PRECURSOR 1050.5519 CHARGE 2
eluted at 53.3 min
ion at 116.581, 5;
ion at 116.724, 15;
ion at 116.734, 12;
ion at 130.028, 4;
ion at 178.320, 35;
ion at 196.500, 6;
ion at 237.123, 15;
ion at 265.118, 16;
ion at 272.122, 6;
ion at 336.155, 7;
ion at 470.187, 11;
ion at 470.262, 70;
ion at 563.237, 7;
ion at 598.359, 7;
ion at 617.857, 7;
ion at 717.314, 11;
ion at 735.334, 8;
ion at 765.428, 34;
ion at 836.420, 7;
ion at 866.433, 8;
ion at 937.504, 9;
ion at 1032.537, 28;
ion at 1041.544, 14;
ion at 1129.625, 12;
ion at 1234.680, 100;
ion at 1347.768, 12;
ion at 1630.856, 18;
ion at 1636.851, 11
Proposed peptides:
1) TYAQSTTIPSLHTTKPPGIS (90%)
PTMs: none; Chemical formula: C93H150N24O31; Error: -0.3 ppm; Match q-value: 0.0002; Measured neutral mass: 2099.089 Da; Cleavage: one end was not made by the enzyme
Peak identities:
ion	m/z
y5	470.262
y6	598.359
y9	937.504
y12	1234.680
y13	1347.768
b2	265.118
b3	336.155
b8	866.433
b15	1630.856
b7-H2O	735.334
a2	237.123
precursor-H2O 2+	1041.544

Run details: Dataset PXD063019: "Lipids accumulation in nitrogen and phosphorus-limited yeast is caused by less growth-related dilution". The study's record names Yarrowia lipolytica and Rhodotorula toruloides. Digestion protease: trypsin. The method of fragmentation was HCD.